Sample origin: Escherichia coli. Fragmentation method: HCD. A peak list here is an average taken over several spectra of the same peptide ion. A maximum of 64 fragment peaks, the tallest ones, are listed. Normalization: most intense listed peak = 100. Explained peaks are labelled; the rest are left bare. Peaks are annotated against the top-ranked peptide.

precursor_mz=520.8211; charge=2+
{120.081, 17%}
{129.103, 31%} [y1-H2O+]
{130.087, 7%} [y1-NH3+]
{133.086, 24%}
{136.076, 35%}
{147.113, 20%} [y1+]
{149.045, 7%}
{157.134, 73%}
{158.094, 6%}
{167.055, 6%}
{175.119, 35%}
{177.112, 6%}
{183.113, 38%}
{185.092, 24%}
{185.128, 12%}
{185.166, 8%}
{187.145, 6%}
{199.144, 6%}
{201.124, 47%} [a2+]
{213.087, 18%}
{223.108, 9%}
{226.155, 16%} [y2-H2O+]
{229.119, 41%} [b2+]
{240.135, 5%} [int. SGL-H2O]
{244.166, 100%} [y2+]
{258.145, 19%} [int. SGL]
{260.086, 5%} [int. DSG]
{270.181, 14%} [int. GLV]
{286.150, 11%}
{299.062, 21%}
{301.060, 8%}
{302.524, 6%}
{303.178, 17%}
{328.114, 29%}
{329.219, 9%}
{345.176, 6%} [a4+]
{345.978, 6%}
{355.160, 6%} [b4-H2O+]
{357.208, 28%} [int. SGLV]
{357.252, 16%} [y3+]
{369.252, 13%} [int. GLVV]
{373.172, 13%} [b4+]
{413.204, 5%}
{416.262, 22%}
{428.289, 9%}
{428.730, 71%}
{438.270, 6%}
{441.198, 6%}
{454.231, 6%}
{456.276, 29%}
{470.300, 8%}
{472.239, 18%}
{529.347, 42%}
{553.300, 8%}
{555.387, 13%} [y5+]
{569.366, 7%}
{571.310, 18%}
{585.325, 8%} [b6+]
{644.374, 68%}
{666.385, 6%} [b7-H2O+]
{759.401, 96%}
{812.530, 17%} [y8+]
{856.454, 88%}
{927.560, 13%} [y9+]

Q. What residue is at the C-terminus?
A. The residue is lysine (K).

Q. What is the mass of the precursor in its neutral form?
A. 1039.628 Da, i.e. (m/z − 1.00728) × 2.

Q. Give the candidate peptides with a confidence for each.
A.
1. LDSGLVVIPK (0.99)